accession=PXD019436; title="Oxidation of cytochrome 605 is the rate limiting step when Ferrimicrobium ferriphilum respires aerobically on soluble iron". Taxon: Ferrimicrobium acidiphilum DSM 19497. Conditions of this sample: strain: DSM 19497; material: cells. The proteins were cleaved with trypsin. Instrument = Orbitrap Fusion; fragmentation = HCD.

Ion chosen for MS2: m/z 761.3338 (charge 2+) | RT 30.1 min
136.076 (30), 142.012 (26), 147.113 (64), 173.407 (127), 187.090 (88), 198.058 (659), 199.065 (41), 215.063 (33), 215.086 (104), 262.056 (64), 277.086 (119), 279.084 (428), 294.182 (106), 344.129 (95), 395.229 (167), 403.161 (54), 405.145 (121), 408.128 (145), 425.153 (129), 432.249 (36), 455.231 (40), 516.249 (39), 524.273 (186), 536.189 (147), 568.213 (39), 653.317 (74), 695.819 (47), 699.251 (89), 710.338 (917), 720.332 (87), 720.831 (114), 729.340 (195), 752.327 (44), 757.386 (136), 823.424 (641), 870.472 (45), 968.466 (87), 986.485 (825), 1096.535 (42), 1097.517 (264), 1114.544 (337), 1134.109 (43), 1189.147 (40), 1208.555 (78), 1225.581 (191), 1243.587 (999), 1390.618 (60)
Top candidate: MM[+15.9949]EQYLGEETFK
Match confidence: 98%
Modifications: oxidation on M2
Elemental formula: C66H100N14O23S2
Calculated mass: 1520.6527 Da
Precursor mass error: +0.2 ppm
Share of listed intensity explained: 78%
Cleavages seen: 11 of 11
Protein: Aminopeptidase (pepN, A0A0D8FXE1)
Protein positions: 395-406
Fragment annotation:
136.076 30 immonium Y
142.012 26 unassigned
147.113 64 y1
173.407 127 unassigned
187.090 88 unassigned
198.058 659 unassigned
199.065 41 unassigned
215.063 33 unassigned
215.086 104 b2-CH4SO
262.056 64 unassigned
277.086 119 int M[+15.9949]E
279.084 428 b2
294.182 106 y2
344.129 95 b3-CH4SO
395.229 167 y3
403.161 54 unassigned
405.145 121 int M[+15.9949]EQ
408.128 145 b3
425.153 129 unassigned
432.249 36 unassigned
455.231 40 unassigned
516.249 39 unassigned
524.273 186 y4
536.189 147 b4
568.213 39 int M[+15.9949]EQY
653.317 74 y5
695.819 47 y11++
699.251 89 b5
710.338 917 y6
720.332 87 unassigned
720.831 114 unassigned
729.340 195 precursor-CH4SO++
752.327 44 precursor-H2O++
757.386 136 unassigned
823.424 641 y7
870.472 45 unassigned
968.466 87 y8-H2O
986.485 825 y8
1096.535 42 y9-H2O
1097.517 264 y9-NH3
1114.544 337 y9
1134.109 43 unassigned
1189.147 40 unassigned
1208.555 78 unassigned
1225.581 191 y10-H2O
1243.587 999 y10
1390.618 60 y11